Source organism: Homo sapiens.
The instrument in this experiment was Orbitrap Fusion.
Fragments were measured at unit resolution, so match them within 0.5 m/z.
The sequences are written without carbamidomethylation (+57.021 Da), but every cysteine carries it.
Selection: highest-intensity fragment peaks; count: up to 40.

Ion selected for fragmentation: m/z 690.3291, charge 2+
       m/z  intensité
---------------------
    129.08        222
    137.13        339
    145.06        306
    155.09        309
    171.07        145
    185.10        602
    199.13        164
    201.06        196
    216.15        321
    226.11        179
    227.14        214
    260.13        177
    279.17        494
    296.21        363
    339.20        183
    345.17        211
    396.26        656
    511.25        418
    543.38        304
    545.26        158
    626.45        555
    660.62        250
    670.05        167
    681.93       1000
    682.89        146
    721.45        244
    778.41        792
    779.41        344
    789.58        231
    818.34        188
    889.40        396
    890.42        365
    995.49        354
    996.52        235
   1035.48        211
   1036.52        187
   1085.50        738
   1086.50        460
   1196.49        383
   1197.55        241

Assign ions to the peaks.
155.09 [y(1) +K[+8.0142]] | 339.20 [y(3) +PS] | 396.26 [y(4) +G] | 511.25 [y(5) +D] | 721.45 [y(7) +PI] | 778.41 [y(8) +G] | 1035.48 [y(10) +EQ] | 145.06 [b(2) +SG] | 216.15 [b(3) +A] | 345.17 [b(4) +E] | 137.13 [y(1)-H2O] | 779.41 [y(8) isotope]

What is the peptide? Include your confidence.
SGAEEQGPIDGPSK[+8.0142]
Reliability: almost certain

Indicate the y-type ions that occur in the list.
y1, y3, y4, y5, y7, y8 and y10.

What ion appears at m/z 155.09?
The identity of the m/z 155.09 peak is y(1): the last residue (K), charge 1+.